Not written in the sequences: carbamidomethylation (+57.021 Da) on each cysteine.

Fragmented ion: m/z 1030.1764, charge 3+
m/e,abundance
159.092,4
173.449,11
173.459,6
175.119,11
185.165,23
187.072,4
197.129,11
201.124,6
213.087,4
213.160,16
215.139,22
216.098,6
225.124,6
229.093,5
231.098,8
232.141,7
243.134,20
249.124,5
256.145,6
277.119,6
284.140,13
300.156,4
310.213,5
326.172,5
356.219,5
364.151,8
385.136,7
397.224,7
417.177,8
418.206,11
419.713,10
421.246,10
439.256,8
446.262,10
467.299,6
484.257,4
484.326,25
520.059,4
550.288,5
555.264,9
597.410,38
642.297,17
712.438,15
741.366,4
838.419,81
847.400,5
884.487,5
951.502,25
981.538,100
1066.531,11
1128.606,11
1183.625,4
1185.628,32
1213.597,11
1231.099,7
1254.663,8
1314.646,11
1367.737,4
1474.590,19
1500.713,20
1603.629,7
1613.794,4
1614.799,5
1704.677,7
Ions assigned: 159.092 imm W | 175.119 y1 | 185.165 a2 | 213.160 b2 | 232.141 y2 | 300.156 int. EIG | 310.213 int. IPV | 326.172 int. DIP | 364.151 int. SFE | 397.224 int. PWL | 418.206 y4 | 419.713 y8++ | 484.257 int. SPWL | 555.264 y5 | 642.297 y6 | 741.366 y7 | 838.419 y8 | 951.502 y9 | 1066.531 y10 | 1213.597 y11 | 1314.646 y12 | 1500.713 y14 | 1613.794 y15 | 1614.799 y15 iso1
Candidate peptides:
#1 IVTNNSPWLSSFEIGETFDIPVSHGEGR 99%
Modified residues: none | Formula: C138H206N36O45 | Monoisotopic mass: 3087.4938 Da | Error: +4.4 ppm | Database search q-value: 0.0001 | Precursor neutral mass: 3087.507 Da

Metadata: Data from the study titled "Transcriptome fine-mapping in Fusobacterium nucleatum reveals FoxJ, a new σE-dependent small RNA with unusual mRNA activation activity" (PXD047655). Sample: Fusobacterium nucleatum subsp. nucleatum ATCC 23726. Sample conditions: strain: ATCC 23726; material: cells; genome: NZ_CP028109.1. Digested with trypsin. Instrument = Orbitrap Fusion; fragmentation = HCD.